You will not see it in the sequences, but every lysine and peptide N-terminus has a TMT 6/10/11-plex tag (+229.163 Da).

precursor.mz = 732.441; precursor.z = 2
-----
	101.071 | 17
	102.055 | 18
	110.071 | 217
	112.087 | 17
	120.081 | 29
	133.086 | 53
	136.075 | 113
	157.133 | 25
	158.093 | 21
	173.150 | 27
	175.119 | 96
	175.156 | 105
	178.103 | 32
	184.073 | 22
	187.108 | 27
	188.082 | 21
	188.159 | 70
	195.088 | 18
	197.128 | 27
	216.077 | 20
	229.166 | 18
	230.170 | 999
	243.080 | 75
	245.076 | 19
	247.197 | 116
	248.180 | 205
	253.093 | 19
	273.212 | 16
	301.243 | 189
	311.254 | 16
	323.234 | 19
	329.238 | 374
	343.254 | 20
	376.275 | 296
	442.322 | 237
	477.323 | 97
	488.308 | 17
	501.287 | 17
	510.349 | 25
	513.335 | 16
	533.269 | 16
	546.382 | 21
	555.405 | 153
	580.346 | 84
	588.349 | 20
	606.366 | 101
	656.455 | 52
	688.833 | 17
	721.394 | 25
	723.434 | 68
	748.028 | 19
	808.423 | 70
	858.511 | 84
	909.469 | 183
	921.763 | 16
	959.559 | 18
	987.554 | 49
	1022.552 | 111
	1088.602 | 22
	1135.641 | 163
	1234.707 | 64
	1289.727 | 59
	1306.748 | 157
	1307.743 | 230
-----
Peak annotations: 376.275 [y1 +K]; 477.323 [y2 +T]; 606.366 [y3 +E]; 721.394 [y4 +D]; 808.423 [y5 +S]; 909.469 [y6 +T]; 1022.552 [y7 +L]; 1135.641 [y8 +L]; 329.238 [b1 +V]; 442.322 [b2 +L]; 555.405 [b3 +L]; 656.455 [b4 +T]; 858.511 [b6 +SD]; 987.554 [b7 +E]; 1088.602 [b8 +T]; 588.349 [y3-H2O]; 301.243 [a1]; 959.559 [a7]; 723.434 [precursor-H2O²⁺]; 245.076 [internal DE]; 102.055 [imm(E)]; 230.170 [whole tag]
First choice: VLLTSDETK
Certainty: 0.99
Modified residues: only the fixed ones; Formula: C59[13C]8H116N12[15N]2O21; Calculated mass: 1462.8649 Da; Explained intensity: 60%; Bonds covered: 8 of 8; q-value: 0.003; Source protein: VAC14 domain-containing protein, putative (PF3D7_1225700, Q8I5G0); Location: 1221-1229; Measured neutral mass: 1462.867 Da; Cleavage: one end was not made by the enzyme

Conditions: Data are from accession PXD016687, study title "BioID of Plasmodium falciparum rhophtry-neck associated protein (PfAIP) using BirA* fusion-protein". Biological source: Plasmodium falciparum. The study characterises the rhoptry protein ARO and its interacting protein AIP in Plasmodium falciparum and their role in red blood cell invasion. Proximity biotinylation (DiQ-BioID) was used: parasites expressing PfAIP-2xFKBP-GFP and a mCherry-FRB-BirA* ligase were split into rapalog-treated and untreated cultures, biotinylated proteins were enriched and compared by TMT labelling. Conditions of this sample: material: schizont-infected erythrocytes; genotype: PfAIP-2xFKBP-GFP with mCherry-FRB-BirA* ligase; extract: streptavidin enrichment of biotinylated proteins; method: TMT labelling, nanoLC-MS/MS Q Exactive Plus, positive DDA; mixed samples: rapalog-treated and untreated. Enzyme used for proteolysis: trypsin.